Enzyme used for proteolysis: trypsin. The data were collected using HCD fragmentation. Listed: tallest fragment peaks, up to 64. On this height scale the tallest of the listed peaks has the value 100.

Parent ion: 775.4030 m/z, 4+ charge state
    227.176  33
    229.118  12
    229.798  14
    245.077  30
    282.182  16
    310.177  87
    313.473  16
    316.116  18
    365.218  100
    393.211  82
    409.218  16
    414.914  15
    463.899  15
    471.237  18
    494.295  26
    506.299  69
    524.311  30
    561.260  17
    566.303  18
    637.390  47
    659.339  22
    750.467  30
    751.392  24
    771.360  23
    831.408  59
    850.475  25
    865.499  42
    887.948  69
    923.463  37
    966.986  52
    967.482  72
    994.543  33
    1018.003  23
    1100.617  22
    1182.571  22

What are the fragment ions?
310.177 = y_2 +YK, 494.295 = y_4 +AI, 751.392 = y_6 +QE, 850.475 = y_7 +V, 1100.617 = y_9 +HL, 831.408 = y_14++, 887.948 = y_15++ +L, 923.463 = y_16++ +A, 966.986 = y_17++ +S, 524.311 = b_5, 637.390 = b_6 +L, 750.467 = b_7 +L, 865.499 = b_8 +D, 994.543 = b_9 +E, 393.211 = b_4-H2O, 506.299 = b_5-H2O, 227.176 = int(IL), 229.118 = int(LD), 245.077 = int(DE), 282.182 = int(PAI), 316.116 = int(DEA), 967.482 = y_17++ isotope

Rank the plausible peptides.
EPAILLLDEATSALDTESEHLVQEAIYK (very high)

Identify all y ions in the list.
y2, y4, y6, y7, y9, y14, y15, y16 and y17.